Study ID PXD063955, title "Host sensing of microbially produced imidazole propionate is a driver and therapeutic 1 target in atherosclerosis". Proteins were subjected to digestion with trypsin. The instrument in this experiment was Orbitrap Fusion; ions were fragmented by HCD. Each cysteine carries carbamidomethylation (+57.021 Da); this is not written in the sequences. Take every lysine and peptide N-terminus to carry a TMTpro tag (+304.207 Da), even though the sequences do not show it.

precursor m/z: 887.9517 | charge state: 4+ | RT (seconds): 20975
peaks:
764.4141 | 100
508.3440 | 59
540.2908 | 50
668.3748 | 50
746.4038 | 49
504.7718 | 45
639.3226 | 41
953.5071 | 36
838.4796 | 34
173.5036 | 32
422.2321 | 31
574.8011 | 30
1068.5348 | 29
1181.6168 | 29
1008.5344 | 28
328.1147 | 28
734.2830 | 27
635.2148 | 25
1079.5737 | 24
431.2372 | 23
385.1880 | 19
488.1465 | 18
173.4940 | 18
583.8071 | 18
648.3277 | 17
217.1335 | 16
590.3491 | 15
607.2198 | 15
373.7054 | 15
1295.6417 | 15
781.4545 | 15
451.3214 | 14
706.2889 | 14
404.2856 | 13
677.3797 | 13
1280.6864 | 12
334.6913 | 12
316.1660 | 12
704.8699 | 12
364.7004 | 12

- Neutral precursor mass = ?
  Applying (m/z − 1.00728) × 4 yields 3547.778 Da.

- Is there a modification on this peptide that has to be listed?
  Yes. Present: deamidation on N22.

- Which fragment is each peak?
  316.1660: PFA internal
328.1147: PDD internal
334.6913: y3(2+)
404.2856: b1
451.3214: y1
488.1465: PDDC internal
508.3440: y2
590.3491: b3
635.2148: PDDCF internal
668.3748: y3
677.3797: b4
734.2830: PDDCFV internal
746.4038: b5-H2O
764.4141: b5
781.4545: y4
838.4796: y5
953.5071: y6
1008.5344: b7
1068.5348: y7
1079.5737: b8
1181.6168: y8
1280.6864: y9
1295.6417: b10

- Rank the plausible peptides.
  VADSSPFASELLIPDDCFVLDN[Deamidated]GLCGK [99%]

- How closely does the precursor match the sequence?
  From the calculated m/z, 887.9501, an error of +1.8 ppm follows.

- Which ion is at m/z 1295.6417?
  m/z 1295.6417: b10, the first 10 residues (VADSSPFASE), charge 1+.

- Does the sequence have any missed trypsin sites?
  Zero.